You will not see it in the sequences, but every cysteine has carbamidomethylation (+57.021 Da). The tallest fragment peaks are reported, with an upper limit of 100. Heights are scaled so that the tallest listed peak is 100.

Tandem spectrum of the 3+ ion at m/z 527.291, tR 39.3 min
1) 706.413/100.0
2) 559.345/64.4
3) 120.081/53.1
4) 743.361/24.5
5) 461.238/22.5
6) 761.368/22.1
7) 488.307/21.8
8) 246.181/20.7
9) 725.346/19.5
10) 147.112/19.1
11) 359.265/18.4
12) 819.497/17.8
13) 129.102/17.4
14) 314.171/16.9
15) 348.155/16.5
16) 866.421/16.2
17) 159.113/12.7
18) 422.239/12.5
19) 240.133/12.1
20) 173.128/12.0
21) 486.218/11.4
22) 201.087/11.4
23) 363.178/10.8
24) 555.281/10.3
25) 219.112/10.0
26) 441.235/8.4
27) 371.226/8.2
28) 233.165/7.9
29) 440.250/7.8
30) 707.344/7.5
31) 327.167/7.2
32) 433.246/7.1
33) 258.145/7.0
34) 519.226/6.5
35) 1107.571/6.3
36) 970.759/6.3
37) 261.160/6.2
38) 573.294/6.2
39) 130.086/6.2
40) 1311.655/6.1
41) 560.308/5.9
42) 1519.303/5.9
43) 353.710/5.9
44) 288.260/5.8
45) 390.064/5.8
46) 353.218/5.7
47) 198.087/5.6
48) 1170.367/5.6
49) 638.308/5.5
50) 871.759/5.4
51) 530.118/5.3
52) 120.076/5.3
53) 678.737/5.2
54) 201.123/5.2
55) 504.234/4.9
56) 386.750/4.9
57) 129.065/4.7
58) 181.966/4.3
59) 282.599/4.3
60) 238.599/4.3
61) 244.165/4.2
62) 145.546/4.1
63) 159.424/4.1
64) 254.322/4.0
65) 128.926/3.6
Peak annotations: 147.11 -> y1+; 246.18 -> y2+; 359.27 -> y3+; 488.31 -> y4+; 559.35 -> y5+; 706.41 -> y6+; 353.71 -> y6++; 819.50 -> y7+; 258.15 -> b2+; 371.23 -> b3+; 761.37 -> b7+; 129.10 -> y1-H2O+; 130.09 -> y1-NH3+; 240.13 -> b2-H2O+; 353.22 -> b3-H2O+; 440.25 -> b4-H2O+; 441.24 -> b4-NH3+; 555.28 -> b5-H2O+; 743.36 -> b7-H2O+; 173.13 -> internal-IS-CO; 201.09 -> internal-AE; 201.12 -> internal-IS; 219.11 -> internal-FA; 233.17 -> internal-LF-CO; 261.16 -> internal-LF; 314.17 -> internal-AEL; 348.16 -> internal-FAE; 461.24 -> internal-LFAE; 120.08 -> imm(F)
Candidates:
1. EKISDTSLFAELVK (high)
PTMs: none | Theoretical neutral mass: 1578.8505 Da | Explained intensity: 70% | Backbone bonds with an ion: 9 of 13 | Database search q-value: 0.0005 | Observed mass: 1578.851 Da

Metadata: For digestion, trypsin was used. Measured on Orbitrap Fusion.